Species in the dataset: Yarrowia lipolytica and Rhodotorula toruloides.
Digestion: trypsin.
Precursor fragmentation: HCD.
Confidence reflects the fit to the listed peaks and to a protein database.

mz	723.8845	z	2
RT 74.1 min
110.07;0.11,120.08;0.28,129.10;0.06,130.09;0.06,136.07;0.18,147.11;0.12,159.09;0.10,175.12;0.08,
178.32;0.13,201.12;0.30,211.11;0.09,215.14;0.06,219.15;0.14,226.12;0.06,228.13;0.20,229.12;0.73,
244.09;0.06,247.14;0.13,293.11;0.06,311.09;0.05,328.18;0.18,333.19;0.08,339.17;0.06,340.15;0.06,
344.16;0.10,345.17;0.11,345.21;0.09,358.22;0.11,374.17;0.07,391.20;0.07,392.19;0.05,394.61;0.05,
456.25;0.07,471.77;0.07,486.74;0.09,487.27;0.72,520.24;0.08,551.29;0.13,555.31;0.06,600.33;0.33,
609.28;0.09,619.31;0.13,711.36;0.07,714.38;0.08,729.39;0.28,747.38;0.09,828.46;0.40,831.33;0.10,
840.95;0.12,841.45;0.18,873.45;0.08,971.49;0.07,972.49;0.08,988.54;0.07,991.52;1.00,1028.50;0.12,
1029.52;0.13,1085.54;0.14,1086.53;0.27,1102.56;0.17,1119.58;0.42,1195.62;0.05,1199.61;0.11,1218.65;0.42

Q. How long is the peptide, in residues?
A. 12 residues.

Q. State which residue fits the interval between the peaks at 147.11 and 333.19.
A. The match is tryptophan (W): gap 186.08, residue mass 186.08.

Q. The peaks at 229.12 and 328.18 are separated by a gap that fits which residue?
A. The difference is 99.06, which corresponds to valine (V), residue mass 99.07.

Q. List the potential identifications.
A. VEVQYVELPGWK
Match confidence: very high

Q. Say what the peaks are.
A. 991.52 = y8 | 229.12 = b2 | 487.27 = y4 | 1119.58 = y9 | 1218.65 = y10 | 828.46 = y7 | 201.12 = a2 | 729.39 = y6 | 228.13 = VQ internal | 328.18 = b3 | 136.07 = imm Y | 1102.56 = y9-NH3 | 551.29 = y9-H2O(2+) | 619.31 = b5 | 147.11 = y1 | 159.09 = imm W | 211.11 = b2-H2O | 333.19 = y2 | 520.24 = EVQY internal | 456.25 = b4 | 391.20 = VQY internal | 130.09 = y1-NH3 | 129.10 = y1-H2O

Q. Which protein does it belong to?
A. Adenylosuccinate synthetase (Rt10032_c03g1570, A0A511KAZ7, Rhodotorula toruloides), residues 387 to 398 (shared; other genes: 3).

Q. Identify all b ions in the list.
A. b2, b3, b4 and b5.